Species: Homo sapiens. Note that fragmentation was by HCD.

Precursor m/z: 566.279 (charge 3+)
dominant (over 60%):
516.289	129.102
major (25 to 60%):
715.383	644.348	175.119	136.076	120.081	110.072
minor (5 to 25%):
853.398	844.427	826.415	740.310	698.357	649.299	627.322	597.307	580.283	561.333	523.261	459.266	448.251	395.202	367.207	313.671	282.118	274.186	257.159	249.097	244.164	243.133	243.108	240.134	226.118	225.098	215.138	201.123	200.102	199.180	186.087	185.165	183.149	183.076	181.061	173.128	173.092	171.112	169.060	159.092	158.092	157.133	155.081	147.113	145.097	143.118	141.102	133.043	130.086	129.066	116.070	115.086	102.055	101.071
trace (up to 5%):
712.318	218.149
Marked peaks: 101.071 -> imm Q, 102.055 -> imm E, 110.072 -> imm H, 133.043 -> imm C(cam), 143.118 -> int(GL-CO), 158.092 -> y(1)-NH3, 171.112 -> int(GL), 175.119 -> y(1), 186.087 -> int(QG), 200.102 -> int(AQ), 215.138 -> int(LE-CO), 225.098 -> b(2), 243.108 -> int(QGG), 243.133 -> int(LE), 257.159 -> y(2)-NH3, 274.186 -> y(2), 282.118 -> b(3), 367.207 -> a(4), 395.202 -> b(4), 459.266 -> y(4), 516.289 -> y(5), 523.261 -> b(5), 580.283 -> b(6), 627.322 -> y(6)-NH3, 644.348 -> y(6), 698.357 -> y(7)-NH3, 712.318 -> b(14)++, 715.383 -> y(7), 740.310 -> b(7), 826.415 -> y(8)-H2O, 844.427 -> y(8), 853.398 -> b(8)
Best hit: SHGLQGC(+57.02)LEAQGGQVR
Conf.: 99%
Other possibilities: none
Mods: carbamidomethylation on C7; Elemental formula: C68H113N25O24S; Monoisotopic mass: 1695.8111 Da; Bond coverage: 13 of 15; Measured neutral mass: 1695.815 Da